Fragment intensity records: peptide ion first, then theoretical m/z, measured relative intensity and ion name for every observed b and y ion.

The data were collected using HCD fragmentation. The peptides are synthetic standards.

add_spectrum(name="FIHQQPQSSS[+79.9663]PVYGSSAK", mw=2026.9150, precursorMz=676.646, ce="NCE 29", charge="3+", mz=[147.113, 218.150, 305.182, 327.672, 376.198, 392.214, 398.219, 404.714, 440.227, 449.235, 483.743, 526.277, 612.299, 654.336, 659.285, 687.800, 711.367, 751.389, 808.420, 879.447, 966.479, 975.418, 1062.450, 1149.482], intensity=[8, 4, 6, 3, 18, 6, 19, 36, 25, 34, 29, 17, 80, 100, 15, 19, 22, 5, 57, 21, 17, 6, 6, 10], annotation=["y1", "y2", "y3", "b5^2+", "b6^2+", "y4", "b3", "y8^2+", "b7^2+", "y5", "b8^2+", "b4", "y6", "b5", "b11^2+", "y13^2+", "y7", "b6", "y8", "b7", "b8", "y9", "y10", "y11"])

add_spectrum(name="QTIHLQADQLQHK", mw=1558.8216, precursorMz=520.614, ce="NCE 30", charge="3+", mz=[147.113, 284.172, 327.190, 361.203, 384.704, 412.230, 420.222, 480.257, 484.251, 525.314, 540.793, 593.341, 609.323, 653.373, 665.865, 707.365, 716.389, 768.400, 839.437, 907.463, 967.496, 1080.580], intensity=[52, 100, 19, 11, 26, 30, 11, 11, 7, 74, 41, 70, 85, 56, 37, 7, 30, 74, 96, 22, 30, 11], annotation=["y1", "y2", "y5^2+", "b6^2+", "y6^2+", "y3", "y7^2+", "b4", "y8^2+", "y4", "y9^2+", "b5", "y10^2+", "y5", "y11^2+", "b12^2+", "y12^2+", "y6", "y7", "b8", "y8", "y9"])

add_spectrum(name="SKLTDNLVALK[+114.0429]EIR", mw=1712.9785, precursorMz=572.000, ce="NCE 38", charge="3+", mz=[175.119, 216.134, 288.203, 329.218, 330.172, 386.737, 417.246, 422.256, 430.266, 545.293, 659.383, 772.468, 843.505, 871.488, 942.573, 1055.657, 1169.700, 1284.727], intensity=[11, 10, 16, 4, 2, 5, 15, 2, 2, 5, 34, 39, 100, 3, 29, 4, 2, 1], annotation=["y1", "b2", "y2", "b3", "b6^2+", "y5^2+", "y3", "y6^2+", "b4", "b5", "y4", "y5", "y6", "b8", "y7", "y8", "y9", "y10"])

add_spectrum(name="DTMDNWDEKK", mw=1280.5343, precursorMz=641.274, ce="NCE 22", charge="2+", mz=[147.113, 217.082, 275.208, 404.250, 463.149, 519.277, 533.237, 583.761, 819.400, 878.299, 934.427, 1007.341, 1065.467, 1135.436], intensity=[10, 38, 22, 25, 25, 8, 77, 100, 55, 8, 52, 10, 35, 8], annotation=["y1", "b2", "y2", "y3", "b4", "y4", "y8^2+", "y9^2+", "y6", "b7", "y7", "b8", "y8", "b9"])

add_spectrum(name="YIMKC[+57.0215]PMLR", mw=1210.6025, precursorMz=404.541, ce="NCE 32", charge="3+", mz=[175.119, 258.652, 277.155, 288.203, 338.667, 402.715, 408.195, 419.243, 468.235, 516.296, 524.777, 676.327, 696.321, 804.422, 935.462], intensity=[25, 5, 5, 13, 3, 18, 1, 14, 9, 100, 3, 96, 2, 32, 7], annotation=["y1", "y4^2+", "b2", "y2", "y5^2+", "y6^2+", "b3", "y3", "y7^2+", "y4", "y8^2+", "y5", "b5", "y6", "y7"])

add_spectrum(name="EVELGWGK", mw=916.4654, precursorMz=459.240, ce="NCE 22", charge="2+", mz=[147.113, 204.134, 229.118, 280.663, 345.184, 358.161, 390.214, 394.719, 447.235, 560.319, 689.362, 788.430], intensity=[2, 35, 12, 1, 5, 3, 11, 2, 100, 43, 48, 1], annotation=["y1", "y2", "b2", "y5^2+", "y6^2+", "b3", "y3", "y7^2+", "y4", "y5", "y6", "y7"])

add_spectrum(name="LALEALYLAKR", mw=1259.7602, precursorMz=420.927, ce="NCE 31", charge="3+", mz=[175.119, 185.128, 244.171, 298.213, 303.214, 325.703, 374.251, 382.245, 417.763, 427.255, 482.285, 487.335, 498.292, 538.827, 574.345, 611.376, 650.398, 763.482, 834.520, 963.562], intensity=[32, 85, 3, 4, 11, 20, 43, 19, 46, 6, 41, 63, 7, 42, 28, 1, 100, 45, 71, 38], annotation=["y1", "b2", "y4^2+", "b3", "y2", "y5^2+", "y3", "y6^2+", "y7^2+", "b4", "y8^2+", "y4", "b5", "y9^2+", "y10^2+", "b6", "y5", "y6", "y7", "y8"])

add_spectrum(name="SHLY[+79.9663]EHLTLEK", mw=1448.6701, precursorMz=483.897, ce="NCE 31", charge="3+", mz=[147.113, 225.098, 276.155, 338.182, 370.719, 389.239, 424.160, 480.702, 490.287, 531.226, 556.755, 581.212, 587.768, 603.371, 613.297, 652.290, 710.255, 740.430, 847.313, 869.473, 960.398, 1061.445, 1112.502], intensity=[45, 100, 18, 18, 9, 12, 60, 21, 38, 44, 29, 9, 12, 20, 66, 13, 12, 13, 24, 8, 2, 2, 2], annotation=["y1", "b2", "y2", "b3", "y6^2+", "y3", "b6^2+", "b7^2+", "y4", "b8^2+", "y8^2+", "b4", "b9^2+", "y5", "y9^2+", "b10^2+", "b5", "y6", "b6", "y7", "b7", "b8", "y8"])

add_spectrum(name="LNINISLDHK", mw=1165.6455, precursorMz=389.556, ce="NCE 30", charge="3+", mz=[142.589, 147.113, 228.134, 256.645, 284.172, 300.161, 341.218, 356.703, 399.199, 413.725, 455.261, 470.267, 512.283, 527.288, 568.345, 599.315, 712.399, 826.442], intensity=[1, 9, 100, 2, 64, 7, 15, 3, 25, 5, 21, 6, 31, 3, 5, 86, 28, 48], annotation=["y2^2+", "y1", "b2", "y4^2+", "y2", "y5^2+", "b3", "y6^2+", "y3", "y7^2+", "b4", "y8^2+", "y4", "y9^2+", "b5", "y5", "y6", "y7"])

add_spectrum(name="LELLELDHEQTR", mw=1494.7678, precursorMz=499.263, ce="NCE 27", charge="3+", mz=[175.119, 243.134, 276.167, 335.667, 356.218, 393.180, 404.225, 449.723, 514.244, 533.268, 570.786, 627.328, 670.327, 691.849, 785.354, 898.438, 1027.480], intensity=[2, 50, 1, 4, 11, 3, 3, 11, 26, 5, 45, 100, 6, 27, 6, 5, 5], annotation=["y1", "b2", "y2", "y5^2+", "b3", "y6^2+", "y3", "y7^2+", "y8^2+", "y4", "y9^2+", "y10^2+", "y5", "y11^2+", "y6", "y7", "y8"])

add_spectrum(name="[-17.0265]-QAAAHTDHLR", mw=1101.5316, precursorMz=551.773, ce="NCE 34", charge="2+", mz=[175.119, 183.076, 254.114, 288.203, 325.151, 389.701, 408.175, 425.262, 460.738, 462.210, 464.717, 496.257, 540.289, 563.257, 641.337, 678.284, 778.395, 815.343, 849.433, 920.470, 928.427], intensity=[35, 1, 18, 13, 3, 68, 4, 68, 11, 34, 1, 1, 32, 11, 100, 27, 41, 12, 7, 2, 5], annotation=["y1", "b2", "b3", "y2", "b4", "y6^2+", "b8^2+", "y3", "y8^2+", "b5", "b9^2+", "y9^2+", "y4", "b6", "y5", "b7", "y6", "b8", "y7", "y8", "b9"])

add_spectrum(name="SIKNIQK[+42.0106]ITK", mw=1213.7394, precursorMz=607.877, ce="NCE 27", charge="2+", mz=[147.113, 201.123, 248.160, 329.218, 361.245, 427.758, 443.261, 484.300, 507.819, 531.350, 534.824, 556.345, 564.361, 659.409, 684.404, 772.493, 854.509, 886.536, 967.594, 1014.631, 1068.641], intensity=[6, 6, 14, 4, 4, 5, 8, 1, 100, 6, 5, 6, 6, 15, 3, 13, 4, 47, 7, 21, 4], annotation=["y1", "b2", "y2", "b3", "y3", "b7^2+", "b4", "b8^2+", "y8^2+", "y4", "b9^2+", "b5", "y9^2+", "y5", "b6", "y6", "b7", "y7", "b8", "y8", "b9"])

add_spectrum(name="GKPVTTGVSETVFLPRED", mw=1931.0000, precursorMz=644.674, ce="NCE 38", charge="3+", mz=[134.045, 186.124, 258.624, 315.166, 382.245, 419.188, 438.235, 483.293, 516.241, 584.340, 629.325, 641.362, 740.430, 776.394, 827.462, 875.462, 956.505, 976.510, 1057.552, 1105.552, 1156.621, 1192.584], intensity=[2, 23, 4, 2, 3, 5, 5, 4, 100, 2, 37, 5, 8, 93, 4, 17, 4, 9, 5, 1, 1, 2], annotation=["y1", "b2", "y4^2+", "y5^2+", "b4", "y3", "y7^2+", "b5", "y4", "b6", "y5", "b7", "b8", "y6", "b9", "y7", "b10", "y8", "b11", "y9", "b12", "y10"])

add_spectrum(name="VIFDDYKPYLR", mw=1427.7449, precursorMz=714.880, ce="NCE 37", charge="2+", mz=[175.119, 213.160, 288.203, 338.711, 420.242, 451.266, 477.756, 535.269, 548.319, 590.282, 608.803, 665.346, 676.414, 839.477, 954.504, 1069.531, 1216.600, 1329.684], intensity=[25, 33, 4, 2, 3, 4, 5, 8, 100, 1, 12, 3, 24, 42, 26, 23, 39, 2], annotation=["y1", "b2", "y2", "y5^2+", "y6^2+", "y3", "y7^2+", "y8^2+", "y4", "b5", "y9^2+", "y10^2+", "y5", "y6", "y7", "y8", "y9", "y10"])